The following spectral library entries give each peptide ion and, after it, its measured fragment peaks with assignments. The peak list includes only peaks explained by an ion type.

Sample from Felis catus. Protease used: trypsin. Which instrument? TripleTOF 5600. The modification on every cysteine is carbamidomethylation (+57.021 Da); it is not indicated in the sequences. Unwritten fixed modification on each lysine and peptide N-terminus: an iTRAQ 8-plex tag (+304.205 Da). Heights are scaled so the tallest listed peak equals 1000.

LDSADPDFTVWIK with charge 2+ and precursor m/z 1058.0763
159.092 76 [immonium W]
418.293 193 [b1]
451.310 595 [y1]
533.333 198 [b2]
564.396 205 [y2]
620.346 99 [b3]
691.390 109 [b4]
750.471 219 [y3]
806.412 1000 [b5]
1018.486 161 [b7]
1097.642 112 [y6]
1248.587 70 [b9-H2O]
1266.611 78 [b9]
1309.746 350 [y8]
1347.652 85 [b10-H2O]
1365.695 62 [b10]
Assignment confidence: secure

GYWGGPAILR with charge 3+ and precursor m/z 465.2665
127.088 49 [internal GP-CO]
136.077 237 [immonium Y]
141.103 78 [internal PA-CO]
155.083 71 [internal GP]
159.093 1000 [immonium W]
169.098 142 [internal PA]
175.120 233 [y1]
212.105 111 [internal GGP]
226.119 66 [internal GPA]
271.178 91 [y2-NH3]
282.183 73 [internal PAI]
283.142 144 [internal GGPA]
288.205 92 [y2]
305.211 50 [cleaved tag]
362.231 840 [b1]
401.289 160 [y3]
472.325 308 [y4]
497.299 480 [a2]
525.295 383 [b2]
569.375 252 [y5]
626.396 213 [y6]
666.389 37 [y7-NH3]
683.420 600 [y7]
869.505 54 [y8]
Assignment confidence: secure

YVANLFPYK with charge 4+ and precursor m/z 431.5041
136.076 506 [immonium Y]
285.153 106 [internal VAN]
299.169 116 [internal ANL]
305.214 356 [cleaved tag]
440.275 176 [a1]
451.311 1000 [y1]
468.271 999 [b1]
567.349 223 [b2]
614.387 233 [y2]
638.378 210 [b3]
711.425 213 [y3]
752.430 383 [b4]
Assignment confidence: secure

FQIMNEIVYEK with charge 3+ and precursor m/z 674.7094
136.076 723 [immonium Y]
451.314 827 [y1]
452.275 407 [b1]
562.353 171 [y2-H2O]
580.349 1000 [b2]
693.430 493 [b3]
743.427 349 [y3]
824.465 211 [b4]
842.492 174 [y4]
938.500 251 [b5]
1067.567 280 [b6]
Assignment confidence: secure